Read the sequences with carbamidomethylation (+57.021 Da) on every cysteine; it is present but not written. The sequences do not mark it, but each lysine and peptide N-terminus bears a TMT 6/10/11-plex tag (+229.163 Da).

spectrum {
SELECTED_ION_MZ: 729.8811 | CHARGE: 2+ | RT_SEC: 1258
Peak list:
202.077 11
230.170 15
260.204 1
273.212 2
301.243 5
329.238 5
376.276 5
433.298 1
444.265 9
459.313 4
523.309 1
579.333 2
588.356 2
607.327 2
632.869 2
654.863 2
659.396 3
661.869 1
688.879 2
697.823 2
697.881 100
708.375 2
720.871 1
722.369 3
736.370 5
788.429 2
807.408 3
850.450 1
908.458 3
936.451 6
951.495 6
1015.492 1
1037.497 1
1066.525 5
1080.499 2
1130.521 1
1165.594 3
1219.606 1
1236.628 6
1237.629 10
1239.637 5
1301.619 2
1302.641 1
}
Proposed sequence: VDYEAEM[Oxidation]K
Estimated confidence: secure, 99%
Mods: oxidation on M7
Elemental formula: C58[13C]8H105N11[15N]2O21S
Theoretical neutral mass: 1457.7478 Da
Precursor mass error: -0.1 ppm
Observed mass: 1457.748 Da
Order not shown by the fragments: none
Peak labels: y1 +K (376.276); y2 +M[Oxidation] (523.309); y6 (1015.492); y7 +D (1130.521); b1 +V (329.238); b2 +D (444.265); b3 +Y (607.327); b4 +E (736.370); b5 +A (807.408); b6 +E (936.451); y2-CH4SO (459.313); y3-CH4SO (588.356); y4-CH4SO (659.396); y5-CH4SO (788.429); y6-CH4SO (951.495); y7-CH4SO (1066.525); a1 (301.243); a3 (579.333); a4 (708.375); a6 (908.458); precursor-CH4SO(2+) (697.881); precursor-H2O(2+) (720.871); tag ion (230.170)

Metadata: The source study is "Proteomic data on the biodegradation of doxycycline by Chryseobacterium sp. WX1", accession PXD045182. Species sampled: Chryseobacterium sp. P567. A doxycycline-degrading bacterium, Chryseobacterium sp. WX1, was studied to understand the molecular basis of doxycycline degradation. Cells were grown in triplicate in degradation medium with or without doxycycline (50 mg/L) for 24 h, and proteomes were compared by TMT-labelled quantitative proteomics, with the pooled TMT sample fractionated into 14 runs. Recorded for this sample: strain: WX1; material: cells; time: 24 h; medium: doxycycline degradation medium. The protease used was trypsin. Spectra from Orbitrap Exploris 480, fragmentation method HCD.